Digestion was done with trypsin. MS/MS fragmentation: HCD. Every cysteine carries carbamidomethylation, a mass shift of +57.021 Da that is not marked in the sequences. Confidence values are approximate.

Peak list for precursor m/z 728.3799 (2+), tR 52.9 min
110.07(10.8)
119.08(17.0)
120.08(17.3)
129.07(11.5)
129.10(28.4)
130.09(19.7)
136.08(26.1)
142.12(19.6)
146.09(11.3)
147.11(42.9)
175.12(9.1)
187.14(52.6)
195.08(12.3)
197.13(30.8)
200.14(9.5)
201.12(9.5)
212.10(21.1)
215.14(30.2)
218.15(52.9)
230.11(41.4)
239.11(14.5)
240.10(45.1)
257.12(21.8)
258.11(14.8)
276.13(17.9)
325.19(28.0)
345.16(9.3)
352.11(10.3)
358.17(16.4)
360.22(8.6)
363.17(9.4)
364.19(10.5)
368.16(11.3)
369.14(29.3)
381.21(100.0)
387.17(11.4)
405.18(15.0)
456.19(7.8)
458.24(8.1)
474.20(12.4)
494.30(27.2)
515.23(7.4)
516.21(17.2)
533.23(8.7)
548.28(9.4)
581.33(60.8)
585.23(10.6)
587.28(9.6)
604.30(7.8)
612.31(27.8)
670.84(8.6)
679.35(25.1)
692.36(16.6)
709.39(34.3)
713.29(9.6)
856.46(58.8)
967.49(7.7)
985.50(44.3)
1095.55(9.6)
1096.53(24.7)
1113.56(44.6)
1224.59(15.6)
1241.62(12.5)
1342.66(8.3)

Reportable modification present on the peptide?
The answer is yes: deamidation on Q5.

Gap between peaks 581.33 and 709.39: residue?
The separation is 128.06, consistent with glutamine (Q) at residue mass 128.06.

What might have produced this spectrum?
ITQQQ(+0.98)FQSIYAK
Match confidence: 99%

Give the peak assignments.
  120.08 Imm-F
  129.10 y1-H2O
  130.09 y1-NH3
  136.08 Imm-Y
  147.11 y1
  187.14 a2
  197.13 b2-H2O
  200.14 y2-H2O
  201.12 y2-NH3
  212.10 internal TQ-H2O
  215.14 b2
  218.15 y2
  230.11 internal TQ
  257.12 internal QQ
  258.11 internal QQ(+0.98)
  276.13 internal FQ
  325.19 b3-H2O
  345.16 internal FQS-H2O
  358.17 internal TQQ
  363.17 internal FQS
  364.19 y3-NH3
  381.21 y3
  405.18 internal QQ(+0.98)F
  494.30 y4
  533.23 internal QQQ(+0.98)F
  548.28 y9-H2O++
  581.33 y5
  612.31 y10-H2O++
  692.36 y6-NH3
  709.39 y6
  856.46 y7
  967.49 y8-H2O
  985.50 y8
  1095.55 y9-H2O
  1096.53 y9-NH3
  1113.56 y9
  1224.59 y10-NH3
  1241.62 y10
  1342.66 y11

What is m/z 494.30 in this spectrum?
You are looking at y4 at m/z 494.30, which corresponds to the last 4 residues (IYAK), charge 1+.

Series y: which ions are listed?
y1, y2, y3, y4, y5, y6, y7, y8, y9, y10 and y11.

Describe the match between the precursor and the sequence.
The calculated m/z is 728.3775, so the error is +3.2 ppm.